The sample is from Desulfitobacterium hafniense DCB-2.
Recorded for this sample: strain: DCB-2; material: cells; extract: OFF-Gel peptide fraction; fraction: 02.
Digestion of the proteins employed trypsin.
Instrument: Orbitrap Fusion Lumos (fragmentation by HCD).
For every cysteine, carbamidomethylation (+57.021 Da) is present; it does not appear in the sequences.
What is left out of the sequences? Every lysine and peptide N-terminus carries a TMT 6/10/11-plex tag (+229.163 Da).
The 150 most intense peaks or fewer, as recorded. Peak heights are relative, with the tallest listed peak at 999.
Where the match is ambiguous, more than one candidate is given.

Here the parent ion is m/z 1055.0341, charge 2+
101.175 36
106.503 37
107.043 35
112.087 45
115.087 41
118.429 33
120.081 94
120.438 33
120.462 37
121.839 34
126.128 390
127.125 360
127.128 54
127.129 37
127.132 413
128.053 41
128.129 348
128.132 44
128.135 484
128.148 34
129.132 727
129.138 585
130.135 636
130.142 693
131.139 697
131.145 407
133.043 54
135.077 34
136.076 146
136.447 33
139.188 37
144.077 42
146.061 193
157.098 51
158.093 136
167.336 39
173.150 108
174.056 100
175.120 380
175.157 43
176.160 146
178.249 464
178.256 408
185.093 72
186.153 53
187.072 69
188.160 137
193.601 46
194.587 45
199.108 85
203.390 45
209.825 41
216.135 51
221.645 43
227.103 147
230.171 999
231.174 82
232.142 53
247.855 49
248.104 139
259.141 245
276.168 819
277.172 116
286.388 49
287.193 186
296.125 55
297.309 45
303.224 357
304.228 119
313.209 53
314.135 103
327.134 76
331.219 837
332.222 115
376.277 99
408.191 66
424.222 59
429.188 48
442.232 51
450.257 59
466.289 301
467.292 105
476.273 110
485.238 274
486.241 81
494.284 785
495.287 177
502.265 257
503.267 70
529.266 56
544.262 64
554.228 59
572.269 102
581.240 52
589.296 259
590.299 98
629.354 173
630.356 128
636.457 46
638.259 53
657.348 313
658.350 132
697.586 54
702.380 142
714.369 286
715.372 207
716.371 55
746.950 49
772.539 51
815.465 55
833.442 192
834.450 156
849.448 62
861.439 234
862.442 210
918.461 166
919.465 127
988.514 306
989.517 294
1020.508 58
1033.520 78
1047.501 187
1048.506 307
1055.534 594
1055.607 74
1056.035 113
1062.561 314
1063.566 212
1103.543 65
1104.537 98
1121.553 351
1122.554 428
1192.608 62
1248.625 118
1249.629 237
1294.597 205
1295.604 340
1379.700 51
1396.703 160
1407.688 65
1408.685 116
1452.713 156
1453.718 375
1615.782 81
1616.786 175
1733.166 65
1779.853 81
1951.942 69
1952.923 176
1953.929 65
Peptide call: TYYGFGEGW(+3.99)ILSPETR [fairly high]
Mods: oxidation to kynurenine on W9
Molecular formula: C95[13C]4H142N21[15N]O29
Monoisotopic mass: 2108.0418 Da
Mass error: +5.6 ppm
Explained intensity: 70%
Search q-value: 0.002
Protein: Anthranilate synthase (Dhaf_4375, B8FVH8)
Residues: 49-64
Measured neutral mass: 2108.054 Da
Order taken from the database: G8-W9, P13-E14
Fragment ions:
| m/z | ion |
|---|---|
| 112.087 | imm. R-NH3 |
| 120.081 | imm. F |
| 126.128 | tag reporter |
| 127.125 | tag reporter |
| 127.128 | tag reporter |
| 127.129 | tag reporter |
| 127.132 | tag reporter |
| 128.129 | tag reporter |
| 128.132 | tag reporter |
| 128.135 | tag reporter |
| 129.132 | tag reporter |
| 129.138 | tag reporter |
| 130.135 | tag reporter |
| 130.142 | tag reporter |
| 131.139 | tag reporter |
| 131.145 | tag reporter |
| 136.076 | imm. Y |
| 157.098 | internal-SP-CO |
| 158.093 | y1-NH3 |
| 175.120 | y1 |
| 185.093 | internal-SP |
| 187.072 | internal-GE |
| 199.108 | internal-PE-CO |
| 227.103 | internal-PE |
| 230.171 | intact tag |
| 231.174 | intact tag isotope |
| 248.104 | internal-GW(+3.99) |
| 259.141 | y2-NH3 |
| 276.168 | y2 |
| 277.172 | y2 isotope |
| 296.125 | internal-SPE-H2O |
| 303.224 | a1 |
| 304.228 | a1 isotope |
| 314.135 | internal-SPE |
| 327.134 | internal-YY |
| 331.219 | b1 |
| 332.222 | b1 isotope |
| 466.289 | a2 |
| 467.292 | a2 isotope |
| 476.273 | b2-H2O |
| 485.238 | y4-NH3 |
| 486.241 | y4-NH3 isotope |
| 494.284 | b2 |
| 495.287 | b2 isotope |
| 502.265 | y4 |
| 503.267 | y4 isotope |
| 572.269 | y5-NH3 |
| 589.296 | y5 |
| 590.299 | y5 isotope |
| 629.354 | a3 |
| 630.356 | a3 isotope |
| 657.348 | b3 |
| 658.350 | b3 isotope |
| 702.380 | y6 |
| 714.369 | b4 |
| 715.372 | b4 isotope |
| 716.371 | b4 2nd isotope |
| 815.465 | y7 |
| 833.442 | a5 |
| 834.450 | a5 isotope |
| 861.439 | b5 |
| 862.442 | b5 isotope |
| 918.461 | b6 |
| 919.465 | b6 isotope |
| 988.514 | y8-NH3 |
| 989.517 | y8-NH3 isotope |
| 1047.501 | b7 |
| 1062.561 | y9 |
| 1063.566 | y9 isotope |
| 1248.625 | y11 |
| 1294.597 | b9 |
| 1407.688 | b10 |
| 1452.713 | y13 |
| 1615.782 | y14 |